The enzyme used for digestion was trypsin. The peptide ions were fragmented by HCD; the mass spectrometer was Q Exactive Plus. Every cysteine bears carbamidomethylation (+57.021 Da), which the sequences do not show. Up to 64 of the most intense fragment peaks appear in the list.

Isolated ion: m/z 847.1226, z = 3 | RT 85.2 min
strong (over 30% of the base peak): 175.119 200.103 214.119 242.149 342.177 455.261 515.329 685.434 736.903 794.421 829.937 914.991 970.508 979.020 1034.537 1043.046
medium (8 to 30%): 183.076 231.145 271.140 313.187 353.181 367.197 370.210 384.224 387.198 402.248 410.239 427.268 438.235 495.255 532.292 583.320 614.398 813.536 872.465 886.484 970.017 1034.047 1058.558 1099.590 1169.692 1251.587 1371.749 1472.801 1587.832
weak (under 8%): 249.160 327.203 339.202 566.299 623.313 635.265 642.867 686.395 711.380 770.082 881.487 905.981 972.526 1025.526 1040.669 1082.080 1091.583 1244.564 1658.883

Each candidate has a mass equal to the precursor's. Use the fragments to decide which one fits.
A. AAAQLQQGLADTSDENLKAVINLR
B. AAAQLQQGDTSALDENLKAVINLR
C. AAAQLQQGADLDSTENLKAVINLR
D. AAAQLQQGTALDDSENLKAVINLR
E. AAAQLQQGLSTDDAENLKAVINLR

Option A. b and y ion matches: 27 for A, 19 for B, 20 for C, 20 for D and 21 for E.

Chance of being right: 99%
What each peak is:
| m/z | ion |
|---|---|
| 175.12 | y1 |
| 200.10 | int(AQ) |
| 214.12 | b3 |
| 242.15 | int(QL) |
| 271.14 | int(AAQ) |
| 313.19 | int(AQL) |
| 327.20 | int(VIN) |
| 342.18 | b4 |
| 370.21 | int(QLQ) |
| 384.22 | int(AAQL) |
| 402.25 | y3 |
| 427.27 | a5 |
| 438.24 | b5-NH3 |
| 455.26 | b5 |
| 515.33 | y4 |
| 566.30 | b6-NH3 |
| 583.32 | b6 |
| 614.40 | y5 |
| 642.87 | y11^2 |
| 685.43 | y6 |
| 711.38 | b7 |
| 736.90 | y13^2 |
| 794.42 | y14^2 |
| 813.54 | y7 |
| 829.94 | y15^2 |
| 881.49 | b9 |
| 886.48 | y16^2 |
| 905.98 | y17-H2O^2 |
| 914.99 | y17^2 |
| 970.02 | y18-H2O^2 |
| 970.51 | y18-NH3^2 |
| 979.02 | y18^2 |
| 1034.05 | y19-H2O^2 |
| 1034.54 | y19-NH3^2 |
| 1040.67 | y9 |
| 1043.05 | y19^2 |
| 1099.59 | y20^2 |
| 1169.69 | y10 |
| 1371.75 | y12 |
| 1472.80 | y13 |
| 1587.83 | y14 |
| 1658.88 | y15 |